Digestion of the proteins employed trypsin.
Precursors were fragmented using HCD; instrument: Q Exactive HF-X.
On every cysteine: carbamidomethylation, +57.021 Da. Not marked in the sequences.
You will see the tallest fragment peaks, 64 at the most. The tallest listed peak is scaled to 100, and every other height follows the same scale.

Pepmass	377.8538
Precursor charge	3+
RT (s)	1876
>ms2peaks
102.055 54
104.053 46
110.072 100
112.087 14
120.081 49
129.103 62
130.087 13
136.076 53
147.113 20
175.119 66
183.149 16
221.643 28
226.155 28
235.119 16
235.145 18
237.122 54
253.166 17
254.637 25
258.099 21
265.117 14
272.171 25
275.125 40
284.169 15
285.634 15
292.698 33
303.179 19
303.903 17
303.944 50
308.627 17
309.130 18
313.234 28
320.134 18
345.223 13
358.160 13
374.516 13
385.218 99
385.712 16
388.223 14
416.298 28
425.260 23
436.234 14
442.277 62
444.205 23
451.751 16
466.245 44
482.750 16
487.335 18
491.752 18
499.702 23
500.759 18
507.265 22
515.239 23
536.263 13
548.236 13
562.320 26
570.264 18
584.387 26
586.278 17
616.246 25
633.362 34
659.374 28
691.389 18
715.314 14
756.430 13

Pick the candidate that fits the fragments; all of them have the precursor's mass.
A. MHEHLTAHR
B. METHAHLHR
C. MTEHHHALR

Which one? B, METHAHLHR.

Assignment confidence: secure
Explained peaks: y1 at 175.119; y3 at 425.260; y4 at 562.320; y5 at 633.362; y6²⁺ at 385.712; y7²⁺ at 436.234; y8²⁺ at 500.759; y8-H2O²⁺ at 491.752; E immonium at 102.055; M immonium at 104.053; H immonium at 110.072; R-NH3 immonium at 112.087
Probably mixed in: IRDPHGPFAACHK, 4+, precursor 377.19. Ions: y1 at 147.113; y2 at 284.169; b3 at 385.218; y3 at 444.205; y4 at 515.239; y5 at 586.278